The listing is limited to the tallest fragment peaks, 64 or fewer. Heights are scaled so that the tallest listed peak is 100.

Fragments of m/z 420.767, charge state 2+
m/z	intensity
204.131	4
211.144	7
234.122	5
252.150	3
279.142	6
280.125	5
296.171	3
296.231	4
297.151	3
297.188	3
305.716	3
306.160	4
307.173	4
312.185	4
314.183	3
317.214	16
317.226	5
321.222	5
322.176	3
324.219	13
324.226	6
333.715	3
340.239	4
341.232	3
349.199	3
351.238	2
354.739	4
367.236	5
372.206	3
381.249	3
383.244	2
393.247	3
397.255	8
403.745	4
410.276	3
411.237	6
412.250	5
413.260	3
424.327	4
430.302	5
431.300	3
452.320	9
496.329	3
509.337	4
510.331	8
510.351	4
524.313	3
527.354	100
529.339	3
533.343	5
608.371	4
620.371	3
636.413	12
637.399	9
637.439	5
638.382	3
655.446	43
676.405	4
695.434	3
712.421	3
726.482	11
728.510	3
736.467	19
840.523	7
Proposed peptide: NAKPLLGK (near certain, 99%)
Modified residues: none | Explained intensity: 58% | Measured neutral mass: 839.519 Da | Residues whose order the peaks leave open: G7-K8
Ion assignments: 204.13 (y2), 211.14 (internal PL), 296.17 (b3-18), 297.15 (b3-17), 297.19 (internal AKP), 314.18 (b3), 317.21 (y3), 324.23 (internal PLL), 381.25 (internal PLLG), 410.28 (internal AKPL), 411.24 (b4), 412.25 (p-17^2+), 430.30 (y4), 452.32 (internal KPLL), 510.33 (y5-17), 524.31 (b5), 527.35 (y5), 620.37 (b6-17), 637.40 (b6), 655.45 (y6), 676.41 (b7-18), 726.48 (y7), 840.52 (p)

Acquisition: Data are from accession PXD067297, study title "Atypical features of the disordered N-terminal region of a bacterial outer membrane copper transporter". The sample derives from Caulobacter vibrioides NA1000. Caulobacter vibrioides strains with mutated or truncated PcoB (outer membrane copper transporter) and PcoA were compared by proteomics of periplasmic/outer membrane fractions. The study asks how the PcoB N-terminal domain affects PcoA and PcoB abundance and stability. Conditions of this sample: strain: NA1000; medium: PYE. The digesting enzyme was trypsin. MS instrument: timsTOF Pro.